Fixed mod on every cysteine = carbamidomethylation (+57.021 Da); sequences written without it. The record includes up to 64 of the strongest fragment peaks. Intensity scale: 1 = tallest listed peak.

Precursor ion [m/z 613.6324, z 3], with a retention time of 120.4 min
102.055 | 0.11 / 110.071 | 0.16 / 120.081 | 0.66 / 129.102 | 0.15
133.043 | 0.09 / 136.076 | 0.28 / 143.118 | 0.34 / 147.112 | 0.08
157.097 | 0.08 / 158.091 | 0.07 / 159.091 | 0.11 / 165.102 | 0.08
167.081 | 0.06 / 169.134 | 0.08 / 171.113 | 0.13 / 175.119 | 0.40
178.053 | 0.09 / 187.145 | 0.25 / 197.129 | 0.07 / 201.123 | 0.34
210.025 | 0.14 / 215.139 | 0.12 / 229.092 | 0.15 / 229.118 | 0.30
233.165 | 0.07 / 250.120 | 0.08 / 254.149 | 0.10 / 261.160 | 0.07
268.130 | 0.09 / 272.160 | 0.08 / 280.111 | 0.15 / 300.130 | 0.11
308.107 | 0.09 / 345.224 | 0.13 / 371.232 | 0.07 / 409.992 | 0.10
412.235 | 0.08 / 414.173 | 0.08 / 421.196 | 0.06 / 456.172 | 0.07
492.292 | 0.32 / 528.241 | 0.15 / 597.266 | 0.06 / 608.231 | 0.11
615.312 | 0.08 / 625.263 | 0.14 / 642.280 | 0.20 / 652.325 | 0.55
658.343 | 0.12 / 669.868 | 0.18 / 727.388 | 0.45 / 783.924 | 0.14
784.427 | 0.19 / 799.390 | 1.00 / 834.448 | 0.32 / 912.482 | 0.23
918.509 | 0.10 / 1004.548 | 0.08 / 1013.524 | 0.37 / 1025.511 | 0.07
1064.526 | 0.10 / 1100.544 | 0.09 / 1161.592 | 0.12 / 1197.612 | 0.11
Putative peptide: VENNANPSTIFCFAVR, 0.99
Mods: only the fixed ones
Intensity explained: 62%
Cleavages seen: 11 of 15
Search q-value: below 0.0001
Assignments: 175.12 = y1; 345.22 = y3; 492.29 = y4; 652.33 = y5; 799.39 = y6; 912.48 = y7; 1013.52 = y8; 1100.54 = y9; 1197.61 = y10; 229.12 = b2; 528.24 = b5; 642.28 = b6; 158.09 = y1-NH3; 625.26 = b6-NH3; 201.12 = a2; 143.12 = internal-AV-CO; 171.11 = internal-AV; 187.15 = internal-TI-CO; 197.13 = internal-TI-H2O; 215.14 = internal-TI; 229.09 = internal-NN; 233.17 = internal-IF-CO; 261.16 = internal-IF; 280.11 = internal-FC-CO; 300.13 = internal-NNA; 308.11 = internal-FC; 414.17 = internal-NNAN; 102.06 = immonium E; 120.08 = immonium F; 133.04 = immonium C(cam)

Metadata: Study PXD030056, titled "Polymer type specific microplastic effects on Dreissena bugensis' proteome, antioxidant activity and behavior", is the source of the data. The sample was prepared from Dreissena rostriformis bugensis. Experimental condition: material: digestive gland. The sample was digested using trypsin. Data acquired on Q Exactive HF-X.